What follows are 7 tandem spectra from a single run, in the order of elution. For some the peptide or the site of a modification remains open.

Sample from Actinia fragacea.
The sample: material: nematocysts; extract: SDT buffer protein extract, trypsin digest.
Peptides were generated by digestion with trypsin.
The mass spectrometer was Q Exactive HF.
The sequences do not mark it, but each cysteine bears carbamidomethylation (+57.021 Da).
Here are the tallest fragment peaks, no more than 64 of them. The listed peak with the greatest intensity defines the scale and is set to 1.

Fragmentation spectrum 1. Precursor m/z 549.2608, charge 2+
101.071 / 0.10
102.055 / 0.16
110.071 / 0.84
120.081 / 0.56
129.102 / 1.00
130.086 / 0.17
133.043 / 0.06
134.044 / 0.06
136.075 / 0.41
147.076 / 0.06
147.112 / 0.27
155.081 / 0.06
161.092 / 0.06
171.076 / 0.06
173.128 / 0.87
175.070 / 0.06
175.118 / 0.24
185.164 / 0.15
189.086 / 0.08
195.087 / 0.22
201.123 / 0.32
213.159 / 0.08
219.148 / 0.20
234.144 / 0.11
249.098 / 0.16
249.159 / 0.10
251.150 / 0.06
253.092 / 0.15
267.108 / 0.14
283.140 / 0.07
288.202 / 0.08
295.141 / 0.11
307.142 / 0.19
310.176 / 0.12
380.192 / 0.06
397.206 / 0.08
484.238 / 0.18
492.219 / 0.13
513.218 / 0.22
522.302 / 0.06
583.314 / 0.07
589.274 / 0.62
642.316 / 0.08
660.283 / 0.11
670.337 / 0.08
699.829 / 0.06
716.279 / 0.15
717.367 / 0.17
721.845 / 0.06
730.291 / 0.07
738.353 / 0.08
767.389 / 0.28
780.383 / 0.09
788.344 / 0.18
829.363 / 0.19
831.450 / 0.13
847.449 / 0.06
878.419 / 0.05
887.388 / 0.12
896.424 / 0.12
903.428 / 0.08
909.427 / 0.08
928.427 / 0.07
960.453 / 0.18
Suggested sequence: HGGGGFFQYK - 99%
Peaks accounted for:
- 101.071: imm. Q
- 110.071: imm. H
- 120.081: imm. F
- 129.102: y1-H2O
- 130.086: y1-NH3
- 136.075: imm. Y
- 147.112: y1
- 195.087: b2
- 310.176: y2
- 513.218: b6
- 660.283: b7
- 788.344: b8
- 903.428: y8
- 960.453: y9

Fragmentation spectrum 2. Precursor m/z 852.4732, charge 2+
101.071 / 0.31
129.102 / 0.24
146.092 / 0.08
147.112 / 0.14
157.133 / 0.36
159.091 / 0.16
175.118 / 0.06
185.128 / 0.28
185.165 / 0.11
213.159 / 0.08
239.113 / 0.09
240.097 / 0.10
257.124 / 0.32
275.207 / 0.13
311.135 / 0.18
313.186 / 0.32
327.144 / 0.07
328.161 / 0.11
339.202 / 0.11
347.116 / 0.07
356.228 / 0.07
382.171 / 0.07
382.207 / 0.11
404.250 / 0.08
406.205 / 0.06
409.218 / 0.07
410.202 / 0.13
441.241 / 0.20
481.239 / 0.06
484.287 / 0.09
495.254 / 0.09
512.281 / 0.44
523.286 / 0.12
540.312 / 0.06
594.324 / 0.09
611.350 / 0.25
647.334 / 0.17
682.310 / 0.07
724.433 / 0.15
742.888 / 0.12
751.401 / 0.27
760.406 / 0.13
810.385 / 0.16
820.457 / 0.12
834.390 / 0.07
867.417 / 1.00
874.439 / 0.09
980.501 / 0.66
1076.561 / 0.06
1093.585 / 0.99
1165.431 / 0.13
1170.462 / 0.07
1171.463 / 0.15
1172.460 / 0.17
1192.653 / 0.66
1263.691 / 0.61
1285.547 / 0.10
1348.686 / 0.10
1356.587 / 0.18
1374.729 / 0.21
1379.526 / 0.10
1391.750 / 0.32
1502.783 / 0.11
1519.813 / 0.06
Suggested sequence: AIQQAVLLGYNEEKK - 99%
Peaks accounted for:
- 101.071: imm. Q
- 129.102: y1-H2O
- 147.112: y1
- 157.133: a2
- 185.128: b2
- 185.165: int VL-CO
- 213.159: int VL
- 257.124: int QQ
- 275.207: y2
- 313.186: b3
- 328.161: int QQA
- 404.250: y3
- 441.241: b4
- 484.287: a5
- 495.254: b5-NH3
- 512.281: b5
- 594.324: b6-NH3
- 611.350: b6
- 647.334: y5
- 724.433: b7
- 751.401: y13-H2O^2
- 760.406: y13^2
- 867.417: y7
- 980.501: y8
- 1076.561: y9-NH3
- 1093.585: y9
- 1192.653: y10
- 1263.691: y11
- 1374.729: y12-NH3
- 1391.750: y12
- 1502.783: y13-NH3
- 1519.813: y13

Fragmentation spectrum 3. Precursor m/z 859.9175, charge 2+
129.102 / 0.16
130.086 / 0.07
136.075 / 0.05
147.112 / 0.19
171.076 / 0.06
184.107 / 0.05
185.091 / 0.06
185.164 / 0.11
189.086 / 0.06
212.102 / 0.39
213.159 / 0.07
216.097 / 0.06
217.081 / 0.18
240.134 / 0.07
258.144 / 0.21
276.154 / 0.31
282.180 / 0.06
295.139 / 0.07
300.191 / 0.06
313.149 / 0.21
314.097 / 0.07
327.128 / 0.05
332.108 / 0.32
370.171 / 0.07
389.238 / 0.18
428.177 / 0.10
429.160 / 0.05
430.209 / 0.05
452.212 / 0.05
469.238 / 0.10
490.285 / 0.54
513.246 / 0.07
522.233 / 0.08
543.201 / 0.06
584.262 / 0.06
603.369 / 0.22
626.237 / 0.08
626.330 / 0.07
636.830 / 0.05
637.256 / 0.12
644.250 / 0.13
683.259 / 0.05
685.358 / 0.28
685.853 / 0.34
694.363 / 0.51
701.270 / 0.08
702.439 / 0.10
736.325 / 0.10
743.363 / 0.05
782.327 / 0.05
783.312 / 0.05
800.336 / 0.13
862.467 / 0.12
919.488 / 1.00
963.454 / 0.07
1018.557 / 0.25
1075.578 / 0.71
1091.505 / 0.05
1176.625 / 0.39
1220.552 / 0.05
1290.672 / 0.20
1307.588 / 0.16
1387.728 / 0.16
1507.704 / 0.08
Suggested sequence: none found

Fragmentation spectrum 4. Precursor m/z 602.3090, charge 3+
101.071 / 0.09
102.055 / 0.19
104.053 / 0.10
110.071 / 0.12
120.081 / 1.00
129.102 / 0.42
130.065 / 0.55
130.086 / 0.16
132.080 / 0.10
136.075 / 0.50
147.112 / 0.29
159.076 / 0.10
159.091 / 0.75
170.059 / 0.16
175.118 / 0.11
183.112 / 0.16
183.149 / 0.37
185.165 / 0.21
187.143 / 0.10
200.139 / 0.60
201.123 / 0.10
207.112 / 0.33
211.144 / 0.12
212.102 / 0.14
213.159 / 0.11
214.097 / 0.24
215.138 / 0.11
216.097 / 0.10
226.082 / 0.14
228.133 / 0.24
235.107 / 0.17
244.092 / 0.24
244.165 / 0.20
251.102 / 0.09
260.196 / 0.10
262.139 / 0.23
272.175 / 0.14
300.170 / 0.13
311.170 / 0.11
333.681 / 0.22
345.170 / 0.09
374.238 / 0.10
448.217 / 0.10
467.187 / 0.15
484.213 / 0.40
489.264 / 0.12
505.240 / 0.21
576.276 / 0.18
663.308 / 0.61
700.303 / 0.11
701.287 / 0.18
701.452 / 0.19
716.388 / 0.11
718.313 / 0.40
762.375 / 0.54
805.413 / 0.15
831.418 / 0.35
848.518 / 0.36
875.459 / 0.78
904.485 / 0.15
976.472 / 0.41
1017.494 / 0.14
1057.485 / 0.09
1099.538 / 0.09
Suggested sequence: FSPNTGNPIIVSAGWDK as its M+2 isotope - 99%
Peaks accounted for:
- 120.081: imm. F
- 129.102: y1-H2O
- 130.086: y1-NH3
- 147.112: y1
- 159.091: imm. W
- 207.112: a2
- 216.097: y3-NH3^2
- 235.107: b2
- 262.139: y2
- 448.217: y3
- 484.213: int PNTGN
- 505.240: y4
- 576.276: y5
- 663.308: y6
- 700.303: b7-H2O
- 701.287: b7-NH3
- 718.313: b7
- 762.375: y7
- 875.459: y8

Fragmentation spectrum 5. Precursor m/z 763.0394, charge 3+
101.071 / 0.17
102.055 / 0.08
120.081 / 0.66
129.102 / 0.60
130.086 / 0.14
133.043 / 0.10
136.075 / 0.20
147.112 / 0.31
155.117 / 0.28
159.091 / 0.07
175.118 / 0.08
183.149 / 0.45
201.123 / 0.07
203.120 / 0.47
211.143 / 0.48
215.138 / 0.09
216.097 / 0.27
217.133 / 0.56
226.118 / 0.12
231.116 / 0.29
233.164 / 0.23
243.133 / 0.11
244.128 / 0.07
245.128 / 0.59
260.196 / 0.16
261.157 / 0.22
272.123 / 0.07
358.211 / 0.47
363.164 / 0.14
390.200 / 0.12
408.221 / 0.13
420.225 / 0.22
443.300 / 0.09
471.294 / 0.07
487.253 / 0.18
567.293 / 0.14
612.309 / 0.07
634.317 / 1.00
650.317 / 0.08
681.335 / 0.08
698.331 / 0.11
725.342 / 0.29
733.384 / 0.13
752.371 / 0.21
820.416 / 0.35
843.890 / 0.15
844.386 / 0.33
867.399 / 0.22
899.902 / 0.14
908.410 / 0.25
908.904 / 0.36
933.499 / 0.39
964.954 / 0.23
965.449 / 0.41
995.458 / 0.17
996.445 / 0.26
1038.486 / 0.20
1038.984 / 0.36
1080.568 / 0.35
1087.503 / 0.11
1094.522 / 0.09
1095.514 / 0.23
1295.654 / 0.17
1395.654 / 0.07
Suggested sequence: LPFIEYEGDKVQ[+0.9840]DANFCIK - 95%
Peaks accounted for:
- 102.055: imm. E
- 120.081: imm. F
- 129.102: y1-H2O
- 130.086: y1-NH3
- 133.043: imm. C(cam)
- 136.075: imm. Y
- 147.112: y1
- 183.149: a2
- 211.143: b2
- 215.138: int IE-CO
- 217.133: int PF-CO
- 233.164: int FI-CO
- 243.133: int IE
- 244.128: int DK
- 245.128: int PF
- 260.196: y2
- 261.157: int FI
- 358.211: b3
- 390.200: int FIE
- 420.225: y3
- 443.300: a4
- 471.294: b4
- 487.253: int PFIE
- 567.293: y4
- 612.309: y10^2
- 650.317: int PFIEY
- 681.335: y5
- 698.331: y12^2
- 725.342: y18^3
- 752.371: y6
- 844.386: y14^2
- 867.399: y7
- 899.902: y15-H2O^2
- 908.904: y15^2
- 965.449: y16^2
- 996.445: y8
- 1038.984: y17^2
- 1087.503: y18^2
- 1095.514: y9
- 1395.654: y12

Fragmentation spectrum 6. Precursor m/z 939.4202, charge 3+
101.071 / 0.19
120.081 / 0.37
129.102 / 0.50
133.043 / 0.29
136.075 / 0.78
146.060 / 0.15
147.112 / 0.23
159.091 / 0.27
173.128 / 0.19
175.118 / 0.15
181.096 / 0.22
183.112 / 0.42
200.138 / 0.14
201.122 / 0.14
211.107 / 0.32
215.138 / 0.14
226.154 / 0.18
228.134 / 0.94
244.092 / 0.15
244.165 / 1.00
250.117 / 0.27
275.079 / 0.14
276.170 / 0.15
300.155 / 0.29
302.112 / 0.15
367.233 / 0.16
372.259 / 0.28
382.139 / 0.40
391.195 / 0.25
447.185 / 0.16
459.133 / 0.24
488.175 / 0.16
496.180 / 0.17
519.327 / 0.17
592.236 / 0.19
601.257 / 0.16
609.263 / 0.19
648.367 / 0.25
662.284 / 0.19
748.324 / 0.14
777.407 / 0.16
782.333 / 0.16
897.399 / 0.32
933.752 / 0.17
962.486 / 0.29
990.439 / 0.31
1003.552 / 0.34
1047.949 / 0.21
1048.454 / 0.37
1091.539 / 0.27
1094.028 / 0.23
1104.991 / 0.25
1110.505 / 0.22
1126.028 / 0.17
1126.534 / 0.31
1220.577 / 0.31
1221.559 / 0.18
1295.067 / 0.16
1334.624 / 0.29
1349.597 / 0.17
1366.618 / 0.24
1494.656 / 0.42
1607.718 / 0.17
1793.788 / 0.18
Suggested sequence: LNYW[+31.9898]LDWGEICNEENAEEFKPK - 90%
Peaks accounted for:
- 120.081: imm. F
- 129.102: y1-H2O
- 133.043: imm. C(cam)
- 136.075: imm. Y
- 147.112: y1
- 159.091: imm. W
- 200.138: a2
- 211.107: b2-NH3
- 226.154: y2-H2O
- 228.134: b2
- 244.092: int NE
- 244.165: y2
- 275.079: int CN
- 276.170: int FK
- 300.155: int GEI
- 302.112: int DW
- 372.259: y3
- 382.139: int YW[+31.9898]
- 391.195: b3
- 447.185: int W[+31.9898]LD
- 488.175: int DWGE
- 496.180: int NYW[+31.9898]
- 519.327: y4
- 592.236: b4-NH3
- 609.263: b4
- 648.367: y5
- 777.407: y6
- 897.399: y15^2
- 933.752: precursor-NH3^3
- 962.486: y8
- 990.439: y16^2
- 1047.949: y17^2
- 1048.454: y17^2 13C
- 1091.539: y9
- 1220.577: y10
- 1295.067: y20^2
- 1334.624: y11
- 1494.656: y12
- 1607.718: y13
- 1793.788: y15

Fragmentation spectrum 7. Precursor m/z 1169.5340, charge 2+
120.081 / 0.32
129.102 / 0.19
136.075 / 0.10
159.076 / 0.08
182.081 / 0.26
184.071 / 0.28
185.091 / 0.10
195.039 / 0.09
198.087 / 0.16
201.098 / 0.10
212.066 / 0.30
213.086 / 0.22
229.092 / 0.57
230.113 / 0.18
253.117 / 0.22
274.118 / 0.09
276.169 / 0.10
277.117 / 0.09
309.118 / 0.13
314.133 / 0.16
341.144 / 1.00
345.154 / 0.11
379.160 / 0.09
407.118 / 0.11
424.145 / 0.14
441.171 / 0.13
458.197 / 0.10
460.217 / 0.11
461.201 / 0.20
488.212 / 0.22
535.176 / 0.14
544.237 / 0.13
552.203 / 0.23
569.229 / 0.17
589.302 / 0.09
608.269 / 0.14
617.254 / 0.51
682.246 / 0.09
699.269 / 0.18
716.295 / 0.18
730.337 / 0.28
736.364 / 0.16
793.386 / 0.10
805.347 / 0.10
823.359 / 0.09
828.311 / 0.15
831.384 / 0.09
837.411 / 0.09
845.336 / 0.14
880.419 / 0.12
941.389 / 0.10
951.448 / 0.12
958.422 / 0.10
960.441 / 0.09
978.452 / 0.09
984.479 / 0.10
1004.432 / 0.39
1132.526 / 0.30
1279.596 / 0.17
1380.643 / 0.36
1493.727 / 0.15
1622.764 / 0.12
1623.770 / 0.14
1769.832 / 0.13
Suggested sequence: NNPDQFEITFKPSEFFGSAY - 99%
Peaks accounted for:
- 120.081: imm. F
- 136.075: imm. Y
- 159.076: int SA
- 182.081: y1
- 185.091: int PS
- 201.098: a2
- 212.066: b2-NH3
- 213.086: int PD
- 229.092: b2
- 253.117: y2
- 276.169: int FK
- 277.117: int FE
- 309.118: b3-NH3
- 314.133: int PSE
- 341.144: int PDQ
- 379.160: y4-H2O
- 424.145: b4-NH3
- 441.171: b4
- 461.201: int PSEF
- 488.212: int PDQF
- 544.237: y5
- 552.203: b5-NH3
- 569.229: b5
- 608.269: int PSEFF
- 617.254: int PDQFE
- 699.269: b6-NH3
- 716.295: b6
- 730.337: int PDQFEI
- 828.311: b7-NH3
- 845.336: b7
- 941.389: b8-NH3
- 958.422: b8
- 1004.432: y9
- 1132.526: y10
- 1279.596: y11
- 1380.643: y12
- 1493.727: y13
- 1622.764: y14
- 1623.770: y14 13C
- 1769.832: y15